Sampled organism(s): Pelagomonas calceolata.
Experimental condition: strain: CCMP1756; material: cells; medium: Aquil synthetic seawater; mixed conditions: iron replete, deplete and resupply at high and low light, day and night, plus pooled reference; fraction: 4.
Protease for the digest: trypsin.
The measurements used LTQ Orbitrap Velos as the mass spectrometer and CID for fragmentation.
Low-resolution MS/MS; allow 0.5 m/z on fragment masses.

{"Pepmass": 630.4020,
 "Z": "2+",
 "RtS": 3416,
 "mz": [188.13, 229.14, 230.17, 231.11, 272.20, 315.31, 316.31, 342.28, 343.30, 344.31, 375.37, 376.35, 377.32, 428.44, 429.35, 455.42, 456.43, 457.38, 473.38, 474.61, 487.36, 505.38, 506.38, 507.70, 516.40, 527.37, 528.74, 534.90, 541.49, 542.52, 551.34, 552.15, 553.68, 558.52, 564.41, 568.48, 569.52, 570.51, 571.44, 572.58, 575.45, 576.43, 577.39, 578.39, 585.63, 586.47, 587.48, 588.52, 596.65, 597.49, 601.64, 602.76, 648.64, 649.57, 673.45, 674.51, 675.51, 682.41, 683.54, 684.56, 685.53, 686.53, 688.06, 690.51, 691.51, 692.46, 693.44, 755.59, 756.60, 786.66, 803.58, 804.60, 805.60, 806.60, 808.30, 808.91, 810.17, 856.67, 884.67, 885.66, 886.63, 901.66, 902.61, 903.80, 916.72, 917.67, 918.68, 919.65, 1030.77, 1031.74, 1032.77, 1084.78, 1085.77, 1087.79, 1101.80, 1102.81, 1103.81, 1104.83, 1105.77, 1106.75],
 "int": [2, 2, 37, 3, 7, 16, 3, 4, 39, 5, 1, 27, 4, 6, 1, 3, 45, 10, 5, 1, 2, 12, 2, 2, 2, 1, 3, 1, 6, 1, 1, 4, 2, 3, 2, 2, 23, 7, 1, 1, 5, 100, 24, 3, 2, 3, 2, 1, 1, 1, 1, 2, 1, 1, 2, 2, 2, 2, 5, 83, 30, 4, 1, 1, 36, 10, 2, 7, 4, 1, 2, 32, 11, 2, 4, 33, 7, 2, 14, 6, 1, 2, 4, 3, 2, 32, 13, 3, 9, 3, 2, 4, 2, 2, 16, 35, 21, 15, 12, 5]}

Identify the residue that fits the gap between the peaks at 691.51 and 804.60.
A residue mass of 113.08, that of leucine or isoleucine (L/I), matches the observed gap of 113.09.

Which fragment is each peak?
376.35 y1 +K[+229.1629] | 505.38 y2 +E | 576.43 y3 +A | 691.51 y4 +D | 804.60 y5 +L | 917.67 y6 +L | 343.30 b1 +[+229.1629]-L | 456.43 b2 +L | 569.52 b3 +L | 684.56 b4 +D | 755.59 b5 +A | 884.67 b6 +E | 487.36 y2-H2O | 558.52 y3-H2O | 674.51 y4-NH3 | 315.31 a1 | 428.44 a2 | 541.49 a3 | 856.67 a6 | 377.32 y1+i | 457.38 b2+i | 506.38 y2+i | 570.51 b3+i | 577.39 y3+i | 685.53 b4+i | 692.46 y4+i | 756.60 b5+i | 805.60 y5+i | 885.66 b6+i | 918.68 y6+i

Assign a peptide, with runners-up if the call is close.
#1 [+229.1629]-LLLDAEK[+229.1629] (99%)

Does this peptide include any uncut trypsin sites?
None were missed.

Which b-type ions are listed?
b1, b2, b3, b4, b5 and b6.